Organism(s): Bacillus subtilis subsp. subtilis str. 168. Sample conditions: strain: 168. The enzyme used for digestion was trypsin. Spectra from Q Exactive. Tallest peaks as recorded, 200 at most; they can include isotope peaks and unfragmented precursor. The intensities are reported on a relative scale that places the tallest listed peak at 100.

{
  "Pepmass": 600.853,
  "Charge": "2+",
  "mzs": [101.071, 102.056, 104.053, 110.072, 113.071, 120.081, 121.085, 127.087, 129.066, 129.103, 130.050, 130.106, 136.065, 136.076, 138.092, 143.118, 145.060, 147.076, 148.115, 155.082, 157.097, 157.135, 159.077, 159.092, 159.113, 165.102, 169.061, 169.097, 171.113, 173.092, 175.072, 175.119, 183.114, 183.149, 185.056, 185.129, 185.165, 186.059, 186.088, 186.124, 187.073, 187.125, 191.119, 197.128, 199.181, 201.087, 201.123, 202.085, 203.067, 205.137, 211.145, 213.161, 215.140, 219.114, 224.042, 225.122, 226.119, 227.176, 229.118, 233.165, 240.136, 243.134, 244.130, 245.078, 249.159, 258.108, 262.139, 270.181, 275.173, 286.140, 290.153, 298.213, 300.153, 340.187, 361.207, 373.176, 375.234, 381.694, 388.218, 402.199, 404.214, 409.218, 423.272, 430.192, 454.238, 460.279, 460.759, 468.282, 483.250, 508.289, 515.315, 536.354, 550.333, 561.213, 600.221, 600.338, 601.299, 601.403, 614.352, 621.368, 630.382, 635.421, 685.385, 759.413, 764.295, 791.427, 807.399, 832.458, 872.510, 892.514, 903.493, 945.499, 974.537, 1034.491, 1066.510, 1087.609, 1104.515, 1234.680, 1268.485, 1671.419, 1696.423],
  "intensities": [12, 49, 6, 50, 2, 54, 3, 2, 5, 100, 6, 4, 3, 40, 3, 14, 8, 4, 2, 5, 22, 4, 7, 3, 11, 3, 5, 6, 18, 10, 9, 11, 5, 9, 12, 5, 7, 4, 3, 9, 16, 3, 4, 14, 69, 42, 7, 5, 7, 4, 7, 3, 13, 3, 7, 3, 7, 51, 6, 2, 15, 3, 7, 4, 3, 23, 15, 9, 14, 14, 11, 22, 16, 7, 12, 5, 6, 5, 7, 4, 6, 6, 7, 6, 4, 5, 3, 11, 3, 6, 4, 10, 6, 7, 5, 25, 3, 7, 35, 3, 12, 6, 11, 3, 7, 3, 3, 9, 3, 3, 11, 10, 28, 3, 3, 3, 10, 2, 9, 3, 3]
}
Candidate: LLAAFAPIEKQ
Match probability: 99%
Theoretical neutral mass: 1199.6914 Da; Explained intensity: 31%; Bond coverage: 9 of 10; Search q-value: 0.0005; Protein: ATP-dependent DNA helicase PcrA (pcrA, O34580); Species: Bacillus subtilis; Observed mass: 1199.691 Da
Peak identities: 101.071 [imm. Q] | 102.056 [imm. E] | 120.081 [imm. F] | 121.085 [imm. F 13C] | 129.066 [y1-H2O] | 130.050 [y1-NH3] | 147.076 [y1] | 199.181 [a2] | 227.176 [b2] | 275.173 [y2] | 298.213 [b3] | 340.187 [internal-PIE] | 404.214 [y3] | 468.282 [internal-PIEK] | 614.352 [y5] | 685.385 [y6] | 832.458 [y7] | 903.493 [y8] | 974.537 [y9] | 1087.609 [y10]